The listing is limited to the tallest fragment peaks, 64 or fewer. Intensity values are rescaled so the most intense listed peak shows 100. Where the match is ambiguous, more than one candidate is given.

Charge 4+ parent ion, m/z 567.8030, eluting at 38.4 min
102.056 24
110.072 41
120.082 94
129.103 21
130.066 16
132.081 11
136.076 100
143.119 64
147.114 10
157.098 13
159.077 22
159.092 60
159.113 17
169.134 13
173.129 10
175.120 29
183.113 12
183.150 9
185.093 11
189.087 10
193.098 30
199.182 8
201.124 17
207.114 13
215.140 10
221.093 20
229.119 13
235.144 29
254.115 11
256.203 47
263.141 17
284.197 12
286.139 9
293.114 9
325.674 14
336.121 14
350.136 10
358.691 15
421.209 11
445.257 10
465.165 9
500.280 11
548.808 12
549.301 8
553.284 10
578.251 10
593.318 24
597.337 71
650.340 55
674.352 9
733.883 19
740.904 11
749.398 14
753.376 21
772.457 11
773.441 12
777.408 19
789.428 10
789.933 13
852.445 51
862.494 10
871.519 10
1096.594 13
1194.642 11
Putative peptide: LDGYELPSSLPPHLVPPSH[Carbamidomethyl]R, probability 70%
Peak labels: Imm-Y = 136.076; y10++ = 597.337; y5 = 650.340; Imm-H = 110.072; y1 = 175.120; Imm-E = 102.056; a2 = 201.124; internal DGY = 336.121; y6 = 749.398; y5++ = 325.674; y9 = 1096.594; y14++ M+1 = 789.933; b2 = 229.119; y9++ = 548.808; y13++ = 740.904; y8++ = 500.280; internal LPPH = 445.257; internal GYE = 350.136; y14++ = 789.428; y7 = 862.494; y4 = 553.284; b5 = 578.251; internal DGYE = 465.165; b3 = 286.139

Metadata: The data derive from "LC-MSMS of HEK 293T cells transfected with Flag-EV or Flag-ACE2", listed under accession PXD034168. Organism of origin: Homo sapiens. The sample: strain: HEK293T; material: cell lysate; genotype: Flag empty vector; treatment: bait: none (Flag empty vector control); extract: anti-FLAG M2 immunoprecipitation, whole gel lane. Digestion enzyme: trypsin. The spectra come from Q Exactive HF, and fragmentation was by HCD.